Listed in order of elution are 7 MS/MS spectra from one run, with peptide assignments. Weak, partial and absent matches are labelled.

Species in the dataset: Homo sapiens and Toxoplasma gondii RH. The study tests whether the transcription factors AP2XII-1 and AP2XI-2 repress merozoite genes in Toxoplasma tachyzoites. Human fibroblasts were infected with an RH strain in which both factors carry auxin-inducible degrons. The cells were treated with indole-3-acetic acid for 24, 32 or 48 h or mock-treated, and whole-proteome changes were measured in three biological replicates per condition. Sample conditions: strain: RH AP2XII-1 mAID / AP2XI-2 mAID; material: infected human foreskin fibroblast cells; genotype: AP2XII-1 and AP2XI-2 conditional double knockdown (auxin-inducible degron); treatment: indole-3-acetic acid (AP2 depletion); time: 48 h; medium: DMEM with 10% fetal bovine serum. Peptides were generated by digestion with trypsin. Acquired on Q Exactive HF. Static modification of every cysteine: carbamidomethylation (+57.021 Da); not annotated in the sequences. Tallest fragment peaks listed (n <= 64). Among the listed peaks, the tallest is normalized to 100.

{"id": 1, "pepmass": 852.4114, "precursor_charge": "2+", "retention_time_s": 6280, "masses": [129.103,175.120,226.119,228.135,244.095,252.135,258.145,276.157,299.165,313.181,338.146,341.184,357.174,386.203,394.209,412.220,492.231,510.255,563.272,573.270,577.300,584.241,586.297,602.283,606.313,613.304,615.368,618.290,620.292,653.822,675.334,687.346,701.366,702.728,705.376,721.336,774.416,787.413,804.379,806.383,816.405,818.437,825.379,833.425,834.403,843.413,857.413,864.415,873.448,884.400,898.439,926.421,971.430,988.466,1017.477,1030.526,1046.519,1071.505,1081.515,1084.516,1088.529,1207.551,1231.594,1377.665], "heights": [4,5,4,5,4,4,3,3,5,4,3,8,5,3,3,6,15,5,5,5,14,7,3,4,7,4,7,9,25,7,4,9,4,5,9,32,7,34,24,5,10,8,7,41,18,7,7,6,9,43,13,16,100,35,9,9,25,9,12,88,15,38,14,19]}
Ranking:
1. INENFLSYTGASEEK isolated at M+2 (very high, 99%)
Formula: C74H112N18O28
Calculated monoisotopic mass: 1700.7893 Da
Protein's organism: Toxoplasma gondii
Measured neutral mass: 1702.808 Da (M+2 peak)
Fragment assignments:
- y1-H2O, 129.10
- b2, 228.14
- internal NE, 244.10
- y2-H2O, 258.15
- y2, 276.16
- b3, 357.17
- y4, 492.23
- y5, 563.27
- y6-H2O, 602.28
- b5, 618.29
- y6, 620.29
- y7, 721.34
- y8, 884.40
- y9, 971.43
- y10, 1084.52
- y11, 1231.59

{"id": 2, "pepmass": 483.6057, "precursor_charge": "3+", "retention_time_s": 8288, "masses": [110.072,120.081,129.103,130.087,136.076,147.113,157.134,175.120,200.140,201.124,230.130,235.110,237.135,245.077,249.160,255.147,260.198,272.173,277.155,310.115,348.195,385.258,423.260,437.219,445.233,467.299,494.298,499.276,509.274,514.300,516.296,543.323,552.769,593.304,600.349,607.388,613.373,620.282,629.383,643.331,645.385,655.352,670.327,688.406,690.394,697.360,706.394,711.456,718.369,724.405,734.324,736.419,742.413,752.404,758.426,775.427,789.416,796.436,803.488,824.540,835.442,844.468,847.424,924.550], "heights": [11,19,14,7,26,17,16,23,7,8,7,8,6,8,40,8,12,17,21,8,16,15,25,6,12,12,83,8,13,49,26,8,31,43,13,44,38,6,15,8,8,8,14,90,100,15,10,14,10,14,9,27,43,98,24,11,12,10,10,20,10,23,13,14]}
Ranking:
1. GDHIAVIEVELPR isolated at M+1 (very high, 99%)
Formula: C64H106N18O20
Calculated monoisotopic mass: 1446.7831 Da
Protein's organism: Toxoplasma gondii
Measured neutral mass: 1447.795 Da (M+1 peak)
Fragment assignments:
- Imm-H, 110.07
- y1, 175.12
- y2-NH3, 255.15
- y2, 272.17
- b3, 310.12
- y3, 385.26
- internal DHIA, 437.22
- y4, 514.30
- b6, 593.30
- y5, 613.37
- b7, 706.39
- y6-H2O, 724.41
- y6, 742.41
- b8, 835.44

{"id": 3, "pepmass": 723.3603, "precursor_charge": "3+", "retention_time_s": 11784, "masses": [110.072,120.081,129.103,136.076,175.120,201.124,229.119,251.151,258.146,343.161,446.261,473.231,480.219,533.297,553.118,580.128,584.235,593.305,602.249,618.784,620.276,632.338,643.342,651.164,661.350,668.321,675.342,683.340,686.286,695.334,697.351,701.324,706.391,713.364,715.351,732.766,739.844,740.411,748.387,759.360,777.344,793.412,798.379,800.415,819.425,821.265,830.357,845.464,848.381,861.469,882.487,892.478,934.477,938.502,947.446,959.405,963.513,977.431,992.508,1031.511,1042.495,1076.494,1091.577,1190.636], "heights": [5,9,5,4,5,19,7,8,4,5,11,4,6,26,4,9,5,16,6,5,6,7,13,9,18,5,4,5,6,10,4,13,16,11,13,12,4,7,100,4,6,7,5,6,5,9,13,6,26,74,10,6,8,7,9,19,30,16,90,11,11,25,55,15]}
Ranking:
1. DIFTGDQAEVVMISQSGIEK isolated at M+1 (very high, 99%)
Formula: C93H151N23O34S
Calculated monoisotopic mass: 2166.0515 Da
Measured neutral mass: 2167.059 Da (M+1 peak)
Fragment assignments:
- Imm-F, 120.08
- y1-H2O, 129.10
- a2, 201.12
- b2, 229.12
- y2-H2O, 258.15
- y4, 446.26
- y5, 533.30
- y6-H2O, 643.34
- y6, 661.35
- y7, 748.39
- b7, 777.34
- b8, 848.38
- y8, 861.47
- b9-H2O, 959.41
- b9, 977.43
- y9, 992.51
- b10, 1076.49
- y10, 1091.58
- y11, 1190.64

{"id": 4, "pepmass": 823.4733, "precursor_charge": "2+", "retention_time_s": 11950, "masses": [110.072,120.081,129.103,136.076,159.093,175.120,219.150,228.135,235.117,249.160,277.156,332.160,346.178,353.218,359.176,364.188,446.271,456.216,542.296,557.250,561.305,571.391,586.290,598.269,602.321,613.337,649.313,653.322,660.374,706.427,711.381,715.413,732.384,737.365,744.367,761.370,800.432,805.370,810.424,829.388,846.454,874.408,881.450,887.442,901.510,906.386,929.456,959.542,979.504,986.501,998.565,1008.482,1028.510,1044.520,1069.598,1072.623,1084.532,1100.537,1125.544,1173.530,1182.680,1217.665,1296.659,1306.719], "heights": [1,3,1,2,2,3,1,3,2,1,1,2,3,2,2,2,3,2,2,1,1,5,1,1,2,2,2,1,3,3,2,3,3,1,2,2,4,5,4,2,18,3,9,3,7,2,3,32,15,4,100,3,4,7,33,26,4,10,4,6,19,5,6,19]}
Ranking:
1. LYSVLAPGASDVALLR isolated at M+1 (very high, 99%)
Formula: C75H125N19O22
Calculated monoisotopic mass: 1643.9247 Da
Protein's organism: Toxoplasma gondii
Measured neutral mass: 1644.932 Da (M+1 peak)
Fragment assignments:
- Imm-Y, 136.08
- y1, 175.12
- a2, 249.16
- b2, 277.16
- b3-H2O, 346.18
- b3, 364.19
- y5, 571.39
- y9, 901.51
- y10, 998.57
- y11, 1069.60
- y12, 1182.68

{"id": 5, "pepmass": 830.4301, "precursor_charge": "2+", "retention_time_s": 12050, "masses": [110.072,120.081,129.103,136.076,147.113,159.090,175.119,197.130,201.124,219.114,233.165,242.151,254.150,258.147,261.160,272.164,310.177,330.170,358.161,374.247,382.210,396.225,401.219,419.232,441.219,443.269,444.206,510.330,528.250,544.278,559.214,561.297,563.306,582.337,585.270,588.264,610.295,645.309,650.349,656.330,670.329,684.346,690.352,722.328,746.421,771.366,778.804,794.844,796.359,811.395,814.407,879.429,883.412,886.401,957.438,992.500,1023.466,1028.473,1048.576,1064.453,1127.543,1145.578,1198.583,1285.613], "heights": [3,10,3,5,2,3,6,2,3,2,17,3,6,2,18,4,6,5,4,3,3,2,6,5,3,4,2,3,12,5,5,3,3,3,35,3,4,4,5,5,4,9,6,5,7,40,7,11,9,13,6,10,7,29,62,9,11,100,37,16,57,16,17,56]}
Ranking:
1. LFLSAVAADSVGSMYK isolated at M+1 (very high, 99%)
Formula: C75H119N17O23S
Calculated monoisotopic mass: 1657.8385 Da
Measured neutral mass: 1658.846 Da (M+1 peak)
Fragment assignments:
- Imm-F, 120.08
- y1-H2O, 129.10
- Imm-Y, 136.08
- y1, 147.11
- internal LS, 201.12
- a2, 233.17
- internal AVA, 242.15
- internal SAV, 258.15
- b2, 261.16
- y2, 310.18
- b3, 374.25
- internal FLSA, 419.23
- y3, 441.22
- b4-H2O, 443.27
- y4, 528.25
- y5, 585.27
- y6, 684.35
- y7, 771.37
- y8, 886.40
- y9, 957.44
- y10, 1028.47
- y11, 1127.54
- y12, 1198.58
- y13, 1285.61

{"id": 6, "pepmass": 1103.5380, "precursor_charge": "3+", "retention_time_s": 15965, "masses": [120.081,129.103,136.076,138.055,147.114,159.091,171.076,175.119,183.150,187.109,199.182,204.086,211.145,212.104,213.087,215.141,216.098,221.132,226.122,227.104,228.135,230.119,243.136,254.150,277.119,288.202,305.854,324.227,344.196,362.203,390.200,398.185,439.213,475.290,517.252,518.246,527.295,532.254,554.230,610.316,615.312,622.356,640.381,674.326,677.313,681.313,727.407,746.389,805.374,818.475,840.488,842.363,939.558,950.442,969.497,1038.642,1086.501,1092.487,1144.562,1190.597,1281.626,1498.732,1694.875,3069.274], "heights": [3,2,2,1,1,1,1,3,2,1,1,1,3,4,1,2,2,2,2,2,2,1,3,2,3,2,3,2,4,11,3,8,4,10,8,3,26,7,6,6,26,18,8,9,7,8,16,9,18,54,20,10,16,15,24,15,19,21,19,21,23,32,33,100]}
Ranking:
1. LEFESAQFPNWYISTSQAENM(ox)PVFLGGTK isolated at M+1 (moderate, 80%)
2. LEFESAQFPN(deam)WYISTSQAENM(ox)PVFLGGTK (very low, 5%)
A deamidated peptide is hard to tell from a heavier isotope of the unmodified one.
Protein's organism: Homo sapiens
Measured neutral mass: 3307.592 Da (M+1 peak)
Fragment assignments (first sequence):
- Imm-F, 120.08
- y1-H2O, 129.10
- Imm-Y, 136.08
- y1, 147.11
- Imm-W, 159.09
- a2, 215.14
- internal GGT, 216.10
- internal LGG, 228.14
- b2, 243.14
- y4-H2O, 344.20
- y4, 362.20
- b3, 390.20
- internal PNW, 398.19
- y5, 475.29
- y6, 622.36
- internal PNWYI, 674.33
- b6, 677.31
- b7, 805.37
- y8, 818.48
- y11-H2O, 1190.60

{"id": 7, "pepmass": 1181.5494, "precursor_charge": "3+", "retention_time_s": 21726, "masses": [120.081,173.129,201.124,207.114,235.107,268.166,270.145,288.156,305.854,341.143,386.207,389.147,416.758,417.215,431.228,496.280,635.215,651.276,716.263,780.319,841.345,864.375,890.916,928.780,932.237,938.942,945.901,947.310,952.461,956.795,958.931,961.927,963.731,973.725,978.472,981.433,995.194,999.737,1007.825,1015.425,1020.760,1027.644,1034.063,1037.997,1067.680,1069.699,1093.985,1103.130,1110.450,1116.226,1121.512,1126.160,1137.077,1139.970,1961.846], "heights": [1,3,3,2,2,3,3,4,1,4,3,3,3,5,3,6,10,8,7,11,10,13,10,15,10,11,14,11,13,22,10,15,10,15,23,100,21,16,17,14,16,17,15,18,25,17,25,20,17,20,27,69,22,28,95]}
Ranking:
1. TVSFLCDMDIATLLPQDFSHEILDESCQEK isolated at M+1 (low, 60%)
Measured neutral mass: 3541.626 Da (M+1 peak)
Fragment assignments:
- Imm-F, 120.08
- a2, 173.13
- b2, 201.12
- b3-H2O, 270.15
- b3, 288.16
- internal PQD, 341.14
- y3-H2O, 386.21
- internal LCD, 389.15
- b4-H2O, 417.22
- y5, 651.28
- y6, 780.32
- y16++, 981.43
- y9, 1121.51
- y16, 1961.85